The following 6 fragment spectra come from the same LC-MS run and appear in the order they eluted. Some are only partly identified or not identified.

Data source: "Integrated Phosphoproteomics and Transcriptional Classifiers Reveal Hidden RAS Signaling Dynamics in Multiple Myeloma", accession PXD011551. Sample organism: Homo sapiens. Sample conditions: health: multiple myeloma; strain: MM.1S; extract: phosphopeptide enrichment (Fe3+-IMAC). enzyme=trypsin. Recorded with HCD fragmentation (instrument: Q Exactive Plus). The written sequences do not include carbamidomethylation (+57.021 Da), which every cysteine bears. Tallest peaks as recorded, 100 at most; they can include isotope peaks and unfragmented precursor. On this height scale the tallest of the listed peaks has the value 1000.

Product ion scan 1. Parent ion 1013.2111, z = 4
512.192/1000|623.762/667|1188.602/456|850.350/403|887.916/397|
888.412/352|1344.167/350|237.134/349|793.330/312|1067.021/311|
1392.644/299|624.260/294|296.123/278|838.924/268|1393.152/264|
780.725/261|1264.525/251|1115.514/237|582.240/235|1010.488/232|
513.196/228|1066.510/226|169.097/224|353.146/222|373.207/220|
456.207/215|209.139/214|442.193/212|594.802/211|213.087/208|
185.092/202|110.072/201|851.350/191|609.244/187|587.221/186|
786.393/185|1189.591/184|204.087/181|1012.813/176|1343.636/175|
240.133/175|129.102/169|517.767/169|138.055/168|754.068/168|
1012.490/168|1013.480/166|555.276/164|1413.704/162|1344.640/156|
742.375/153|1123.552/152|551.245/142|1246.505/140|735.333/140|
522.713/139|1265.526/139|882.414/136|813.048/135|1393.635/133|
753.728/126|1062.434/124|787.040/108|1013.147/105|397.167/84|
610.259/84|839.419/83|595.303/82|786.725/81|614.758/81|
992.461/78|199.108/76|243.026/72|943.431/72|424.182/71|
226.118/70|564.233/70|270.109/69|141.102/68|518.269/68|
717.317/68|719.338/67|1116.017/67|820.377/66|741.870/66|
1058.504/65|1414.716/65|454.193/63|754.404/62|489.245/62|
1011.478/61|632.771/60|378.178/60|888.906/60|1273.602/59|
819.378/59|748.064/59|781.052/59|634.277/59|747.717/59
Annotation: {"512.192": "b4", "623.762": "b12-H2O^2", "1188.602": "y12", "850.350": "b8", "887.916": "y17^2", "888.412": "y17^2+i", "237.134": "b2", "793.330": "b7", "1067.021": "y21-H3PO4^2+i", "1392.644": "y27^2", "624.260": "b12-H2O^2+i", "296.123": "b5-H2O^2", "838.924": "y17-H3PO4^2", "1393.152": "y27^2+i", "1264.525": "b12", "1115.514": "y21^2", "582.240": "b11^2", "513.196": "b4+i", "1066.510": "y21-H3PO4^2", "169.097": "int. PA", "373.207": "y3", "456.207": "int. PTEQ", "209.139": "a2", "442.193": "int. PAASD", "594.802": "y12^2", "213.087": "int. DP", "185.092": "int. PS", "110.072": "imm H", "851.350": "b8+i", "609.244": "b5", "587.221": "int. PPS[Phospho]PQ", "240.133": "int. PAA", "129.102": "y1-H2O", "517.767": "y10^2", "555.276": "int. PAASDL", "1413.704": "y14", "742.375": "y15-H3PO4^2+i", "551.245": "int. PPSGPD", "1246.505": "b12-H2O", "522.713": "b10-H2O^2", "1265.526": "b12+i", "1062.434": "b10", "397.167": "b3", "839.419": "y17-H3PO4^2+i", "595.303": "y12^2+i", "199.108": "int. TP", "943.431": "y18-NH3^2", "226.118": "int. QP", "270.109": "int. GPD", "141.102": "int. PA-CO", "518.269": "y10^2+i", "1116.017": "y21^2+i", "741.870": "y15-H3PO4^2", "1414.716": "y14+i", "454.193": "int. PSGPD", "632.771": "b12^2", "888.906": "y17^2+2i"}
Sequences that fit:
* HVCDPPSGPDTTPAASDLPTEQPPS[Phospho]PQPGPPAASHTPEK picked at isotope +2 (strong, 90%)
Modifications: phosphorylation on S25; Protein: Cytokine receptor common subunit beta (CSF2RB, P32927); Position in protein: 544-582; Order taken from the database: H1-V2, P6-S7, P9-D10, P13-L18, P19-Q22, P23-S25, P26-Q27, P28-G29, P30-T36, P37-K39

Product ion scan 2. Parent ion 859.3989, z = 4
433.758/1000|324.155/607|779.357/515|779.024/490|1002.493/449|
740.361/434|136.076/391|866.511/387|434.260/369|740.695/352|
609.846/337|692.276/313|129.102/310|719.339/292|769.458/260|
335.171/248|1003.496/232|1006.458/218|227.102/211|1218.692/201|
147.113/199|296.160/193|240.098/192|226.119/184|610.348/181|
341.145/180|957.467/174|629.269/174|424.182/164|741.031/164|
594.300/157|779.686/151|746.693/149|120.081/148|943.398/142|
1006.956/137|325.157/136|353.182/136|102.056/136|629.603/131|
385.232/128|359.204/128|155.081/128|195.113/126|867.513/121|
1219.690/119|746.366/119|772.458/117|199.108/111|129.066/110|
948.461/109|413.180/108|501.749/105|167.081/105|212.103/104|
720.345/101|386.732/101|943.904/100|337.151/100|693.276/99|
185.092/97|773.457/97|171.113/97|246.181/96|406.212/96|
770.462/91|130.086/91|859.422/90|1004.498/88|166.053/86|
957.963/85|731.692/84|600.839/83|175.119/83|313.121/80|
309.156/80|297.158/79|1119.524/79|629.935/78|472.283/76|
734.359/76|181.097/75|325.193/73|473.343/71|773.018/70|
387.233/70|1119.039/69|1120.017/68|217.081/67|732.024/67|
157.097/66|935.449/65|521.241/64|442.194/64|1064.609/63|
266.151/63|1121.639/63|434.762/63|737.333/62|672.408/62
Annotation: {"433.758": "y8^2", "136.076": "imm Y", "866.511": "y8", "434.260": "y8^2+i", "609.846": "y12^2", "769.458": "y7", "1218.692": "y12", "296.160": "int. PTP", "610.348": "y12^2+i", "341.145": "int. PQD", "353.182": "int. PGPT", "385.232": "y7^2", "359.204": "y3", "867.513": "y8+i", "1219.690": "y12+i", "770.462": "y7+i", "600.839": "y12-H2O^2", "175.119": "y1", "472.283": "y4", "442.194": "int. PQDT", "1064.609": "y10", "1121.639": "y11", "434.762": "y8^2+2i", "672.408": "y6"}
Sequences that fit:
* TSSDSALHTS[Phospho]VM[Oxidation]NPSPQDTYPGPTPPSILPSR picked at isotope +1 (very weak, 15%)
* TSSDSALHTSVM[Oxidation]NPS[Phospho]PQDTYPGPTPPSILPSR picked at isotope +1 (very weak, 15%)
* TS[Phospho]SDSALHTSVM[Oxidation]NPSPQDTYPGPTPPSILPSR picked at isotope +1 (very weak, 15%)
* TSS[Phospho]DSALHTSVM[Oxidation]NPSPQDTYPGPTPPSILPSR picked at isotope +1 (very weak, 15%)
* something unlisted (weak, 40%)
These differ only in where the modification sits.

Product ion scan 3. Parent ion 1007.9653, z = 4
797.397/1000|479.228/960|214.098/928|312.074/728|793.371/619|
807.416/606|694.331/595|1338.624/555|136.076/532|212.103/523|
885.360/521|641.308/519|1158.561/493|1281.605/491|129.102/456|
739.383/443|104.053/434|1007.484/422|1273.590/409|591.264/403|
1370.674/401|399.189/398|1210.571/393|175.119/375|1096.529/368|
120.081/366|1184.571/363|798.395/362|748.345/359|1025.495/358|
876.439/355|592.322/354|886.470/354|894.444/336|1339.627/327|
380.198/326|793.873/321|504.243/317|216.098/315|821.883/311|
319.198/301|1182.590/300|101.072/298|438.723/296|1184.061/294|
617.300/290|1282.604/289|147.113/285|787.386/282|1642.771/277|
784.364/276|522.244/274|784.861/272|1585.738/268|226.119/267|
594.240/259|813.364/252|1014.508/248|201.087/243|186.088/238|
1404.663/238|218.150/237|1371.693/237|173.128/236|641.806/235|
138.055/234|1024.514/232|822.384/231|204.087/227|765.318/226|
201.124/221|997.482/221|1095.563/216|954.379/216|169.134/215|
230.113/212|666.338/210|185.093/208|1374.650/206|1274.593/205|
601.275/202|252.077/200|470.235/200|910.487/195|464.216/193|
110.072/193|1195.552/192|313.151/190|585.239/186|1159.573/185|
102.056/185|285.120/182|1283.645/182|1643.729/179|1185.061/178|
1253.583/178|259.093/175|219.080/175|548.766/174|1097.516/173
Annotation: {"797.397": "y7", "136.076": "imm Y", "885.360": "b7", "129.102": "y1-H2O", "104.053": "imm M", "591.264": "b5-H3PO4", "1370.674": "y13", "1184.571": "y23^2+i", "798.395": "y7+i", "1182.590": "y11", "101.072": "imm Q", "1184.061": "y23^2", "147.113": "y1", "787.386": "b7-H3PO4", "522.244": "b4", "594.240": "b10^2", "1024.514": "y9", "765.318": "b13-H2O^2", "1095.563": "y10", "954.379": "b8-H2O", "601.275": "y5", "470.235": "y4", "910.487": "y8", "110.072": "imm H", "585.239": "b10-H2O^2", "102.056": "imm E", "1283.645": "y12"}
Sequences that fit:
* HQQQS[Phospho]PVSQSMQTLSDSLSGSSLYSTSANLPVMGHEK picked at isotope +2 (strong, 90%)
Modifications: phosphorylation on S5; Protein: Forkhead box protein O3 (FOXO3, O43524); Position in protein: 570-606; Order taken from the database: H1-Q4, S5-V7, S8-S10, M11-L14, S15-Y24, P31-V32, G34-E36

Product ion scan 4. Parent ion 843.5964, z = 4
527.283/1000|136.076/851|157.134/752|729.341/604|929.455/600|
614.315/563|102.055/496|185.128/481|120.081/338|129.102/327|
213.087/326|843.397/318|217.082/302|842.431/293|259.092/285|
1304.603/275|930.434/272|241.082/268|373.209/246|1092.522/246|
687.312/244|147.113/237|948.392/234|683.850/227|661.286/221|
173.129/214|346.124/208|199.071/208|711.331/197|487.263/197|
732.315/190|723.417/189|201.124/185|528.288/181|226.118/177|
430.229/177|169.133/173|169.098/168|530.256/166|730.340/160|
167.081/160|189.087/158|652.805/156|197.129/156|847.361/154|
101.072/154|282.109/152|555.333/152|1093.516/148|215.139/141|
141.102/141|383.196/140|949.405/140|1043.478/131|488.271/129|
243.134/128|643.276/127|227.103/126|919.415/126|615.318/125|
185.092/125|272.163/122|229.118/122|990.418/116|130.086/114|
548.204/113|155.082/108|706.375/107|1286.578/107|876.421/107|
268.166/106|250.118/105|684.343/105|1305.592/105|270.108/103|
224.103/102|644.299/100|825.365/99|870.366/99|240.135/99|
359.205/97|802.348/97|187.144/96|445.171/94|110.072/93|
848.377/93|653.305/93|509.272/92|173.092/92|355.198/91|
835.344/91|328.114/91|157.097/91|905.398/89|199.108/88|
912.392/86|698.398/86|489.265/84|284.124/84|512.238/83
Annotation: {"527.283": "y5", "136.076": "imm Y", "157.134": "a2", "729.341": "y7", "929.455": "y9", "614.315": "y6", "102.055": "imm E", "185.128": "b2", "129.102": "y1-H2O", "213.087": "int. PD", "217.082": "int. SE", "259.092": "int. EE", "1304.603": "y12", "241.082": "int. EE-H2O", "373.209": "y3", "1092.522": "y10", "687.312": "y13-H3PO4^2", "147.113": "y1", "948.392": "b9", "661.286": "b6", "173.129": "int. LS-CO", "346.124": "int. SEE", "199.071": "int. SE-H2O", "711.331": "y7-H2O", "732.315": "b7", "201.124": "int. LS", "528.288": "y5+i", "430.229": "y4", "730.340": "y7+i", "167.081": "int. SP-H2O", "189.087": "int. SE-CO", "652.805": "y12^2", "197.129": "int. TL-H2O", "1093.516": "y10+i", "215.139": "int. TL", "383.196": "b4-H2O", "1043.478": "b10-H2O", "243.134": "int. LE", "643.276": "b6-H2O", "227.103": "int. PE", "615.318": "y6+i", "185.092": "int. SP", "272.163": "b3", "229.118": "int. LD", "130.086": "y1-NH3", "155.082": "int. PG", "1286.578": "y12-H2O", "644.299": "y12-NH3^2", "187.144": "int. TL-CO", "653.305": "y12^2+i", "509.272": "y5-H2O", "355.198": "y3-H2O", "835.344": "y15^2", "328.114": "int. SEE-H2O", "157.097": "int. SP-CO", "199.108": "int. PT", "284.124": "int. GPE", "512.238": "b5-H2O"}
Sequences that fit:
* ALSEEMADTLEEGSAS[Phospho]PTS[Phospho]PDYSLDSPGPEK picked at isotope +1 (moderate, 75%)
* ALSEEMADTLEEGS[Phospho]ASPTS[Phospho]PDYSLDSPGPEK picked at isotope +1 (very weak, 20%)
These differ only in where the modification sits.
Protein: SAM and SH3 domain-containing protein 3 (SASH3, O75995); Position in protein: 95-125

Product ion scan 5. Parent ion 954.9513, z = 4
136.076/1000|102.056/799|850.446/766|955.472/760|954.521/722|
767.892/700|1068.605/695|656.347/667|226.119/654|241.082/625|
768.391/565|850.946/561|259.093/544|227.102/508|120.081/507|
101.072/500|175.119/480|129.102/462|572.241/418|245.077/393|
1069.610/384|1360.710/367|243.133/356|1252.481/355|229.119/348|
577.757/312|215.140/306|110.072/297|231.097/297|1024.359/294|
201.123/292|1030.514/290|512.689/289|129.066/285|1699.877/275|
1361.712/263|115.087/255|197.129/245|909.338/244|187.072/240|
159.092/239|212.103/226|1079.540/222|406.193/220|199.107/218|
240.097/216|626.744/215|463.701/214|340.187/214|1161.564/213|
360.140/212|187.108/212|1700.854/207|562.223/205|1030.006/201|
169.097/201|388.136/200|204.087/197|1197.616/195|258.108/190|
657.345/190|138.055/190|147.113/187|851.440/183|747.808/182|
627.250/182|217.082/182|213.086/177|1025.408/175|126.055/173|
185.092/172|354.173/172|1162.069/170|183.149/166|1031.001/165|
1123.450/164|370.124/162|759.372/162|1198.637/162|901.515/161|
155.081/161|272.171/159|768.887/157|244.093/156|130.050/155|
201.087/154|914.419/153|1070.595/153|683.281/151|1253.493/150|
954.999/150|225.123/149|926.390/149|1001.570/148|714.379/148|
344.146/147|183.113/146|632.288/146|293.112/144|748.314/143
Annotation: {"136.076": "imm Y", "102.056": "imm E", "850.446": "y13^2", "1068.605": "y8", "850.946": "y13^2+i", "120.081": "imm F", "175.119": "y1", "572.241": "b6-H3PO4", "1069.610": "y8+i", "1360.710": "y10", "1252.481": "b12", "577.757": "b12-H3PO4^2", "1024.359": "b10", "1030.514": "y16^2+i", "512.689": "b10^2", "1699.877": "y13", "1361.712": "y10+i", "909.338": "b9", "1079.540": "y17^2", "406.193": "b9-H3PO4^2", "626.744": "b12^2", "463.701": "b10-H3PO4^2", "340.187": "int. PEI", "360.140": "int. TEE", "562.223": "b11^2", "1030.006": "y16^2", "1197.616": "y9", "258.108": "int. AAD", "851.440": "y13^2+2i", "747.808": "b14^2", "627.250": "b12^2+i", "1123.450": "b11", "683.281": "b13^2", "1253.493": "b12+i", "926.390": "b10-H3PO4", "344.146": "int. DVE", "632.288": "int. PEIYE", "748.314": "b14^2+i"}
Sequences that fit:
* SRGSDS[Phospho]PAADVEIEYVTEEPEIYEPNFIFFKR picked at isotope +2 (weak, 40%)
* S[Phospho]RGSDSPAADVEIEYVTEEPEIYEPNFIFFKR picked at isotope +2 (very weak, 35%)
* SRGS[Phospho]DSPAADVEIEYVTEEPEIYEPNFIFFKR picked at isotope +2 (very weak, 10%)
These differ only in where the modification sits.
Protein: Splicing factor 3B subunit 2 (SF3B2, Q13435); Position in protein: 357-388

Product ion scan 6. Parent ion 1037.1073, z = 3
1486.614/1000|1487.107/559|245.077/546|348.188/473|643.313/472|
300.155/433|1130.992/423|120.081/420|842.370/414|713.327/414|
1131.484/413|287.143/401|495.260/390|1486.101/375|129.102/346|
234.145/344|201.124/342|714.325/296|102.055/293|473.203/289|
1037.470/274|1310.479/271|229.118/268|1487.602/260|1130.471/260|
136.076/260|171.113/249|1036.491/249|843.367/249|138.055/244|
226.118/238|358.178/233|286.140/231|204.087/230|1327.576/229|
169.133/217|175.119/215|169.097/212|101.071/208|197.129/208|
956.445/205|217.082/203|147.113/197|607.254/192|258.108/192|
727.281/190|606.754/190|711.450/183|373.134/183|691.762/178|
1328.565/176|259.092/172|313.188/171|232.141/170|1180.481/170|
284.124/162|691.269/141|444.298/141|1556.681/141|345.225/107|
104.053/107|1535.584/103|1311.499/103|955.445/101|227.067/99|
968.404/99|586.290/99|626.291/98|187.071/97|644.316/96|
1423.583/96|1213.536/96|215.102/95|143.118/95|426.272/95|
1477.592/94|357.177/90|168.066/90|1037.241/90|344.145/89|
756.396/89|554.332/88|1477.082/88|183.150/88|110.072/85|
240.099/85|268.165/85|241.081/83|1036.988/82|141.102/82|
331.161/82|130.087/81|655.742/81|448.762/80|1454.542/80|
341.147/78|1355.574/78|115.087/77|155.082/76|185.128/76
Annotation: {"300.155": "b3", "842.370": "b8", "129.102": "y1-H2O", "234.145": "y2", "102.055": "imm E", "136.076": "imm Y", "843.367": "b8+i", "101.071": "imm Q", "147.113": "y1", "607.254": "y8-NH3^2", "104.053": "imm M", "1213.536": "b11", "357.177": "b4", "130.087": "y1-NH3", "1454.542": "y10", "185.128": "b2"}
Sequences that fit:
* ALDGPEQMELEEGKAGS[Phospho]GLRQY[Phospho]Y[Phospho]LSK (very weak, 35%)
* ALDGPEQMELEEGKAGSGLRQY[Phospho]Y[Phospho]LS[Phospho]K (very weak, 5%)
* ALDGPEQMELEEGKAGS[Phospho]GLRQYY[Phospho]LS[Phospho]K (very weak, 5%)
* something unlisted (weak, 55%)
These differ only in where the modification sits.